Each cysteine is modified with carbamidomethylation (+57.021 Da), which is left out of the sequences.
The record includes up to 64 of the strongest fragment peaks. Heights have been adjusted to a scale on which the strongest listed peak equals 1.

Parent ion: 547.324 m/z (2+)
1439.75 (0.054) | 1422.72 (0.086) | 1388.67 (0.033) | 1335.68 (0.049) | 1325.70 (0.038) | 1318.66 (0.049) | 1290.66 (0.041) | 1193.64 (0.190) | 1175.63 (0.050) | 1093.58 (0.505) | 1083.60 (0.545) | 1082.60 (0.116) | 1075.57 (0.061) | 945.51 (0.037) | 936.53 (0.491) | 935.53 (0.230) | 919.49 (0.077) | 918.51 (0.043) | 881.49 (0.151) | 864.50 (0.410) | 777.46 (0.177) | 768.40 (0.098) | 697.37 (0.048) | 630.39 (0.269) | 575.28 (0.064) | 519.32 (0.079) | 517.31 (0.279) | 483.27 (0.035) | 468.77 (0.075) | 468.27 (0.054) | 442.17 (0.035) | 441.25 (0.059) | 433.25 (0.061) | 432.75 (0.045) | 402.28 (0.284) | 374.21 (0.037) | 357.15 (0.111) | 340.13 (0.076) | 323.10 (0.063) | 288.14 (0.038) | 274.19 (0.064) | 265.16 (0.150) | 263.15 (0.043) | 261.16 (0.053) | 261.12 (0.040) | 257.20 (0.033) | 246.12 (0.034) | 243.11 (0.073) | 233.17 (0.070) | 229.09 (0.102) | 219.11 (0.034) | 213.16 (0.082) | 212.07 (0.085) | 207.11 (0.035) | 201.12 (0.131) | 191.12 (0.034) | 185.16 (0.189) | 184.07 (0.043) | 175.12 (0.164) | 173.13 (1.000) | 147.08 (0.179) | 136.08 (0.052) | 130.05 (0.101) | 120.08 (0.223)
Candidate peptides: {"LVLANAAFFK": "very likely"}
Calculated monoisotopic mass: 1092.6332 Da
Share of listed intensity explained: 10%
Bonds covered: 4 of 9
Observed mass: 1092.633 Da
Residues the ladder does not order: L1-V2, N5-A7, F8-K10
Marked peaks: y3 +FFK = 441.25, y6 +NAA = 697.37, y7 +A = 768.40, y8 +L = 881.49, b2 +LV = 213.16, a2 = 185.16, immonium F = 120.08
Looks chimeric with: SLNNQFASFIDKVR [z=3] - y1 = 175.12, b2 = 201.12, y2 = 274.19, y3 = 402.28, y4 = 517.31, y5 = 630.39, y6 = 777.46, y7 = 864.50, y8 = 935.53, y9 = 1082.60

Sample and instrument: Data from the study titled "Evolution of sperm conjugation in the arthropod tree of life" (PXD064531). Conditions of this sample: organism: Cuerna striata; material: spermatostyles (pooled from several males); extract: SDS-PAGE gel slice, in-gel tryptic digest; fraction: gel slice 4. Cleaved with trypsin. Run on Orbitrap Fusion Lumos.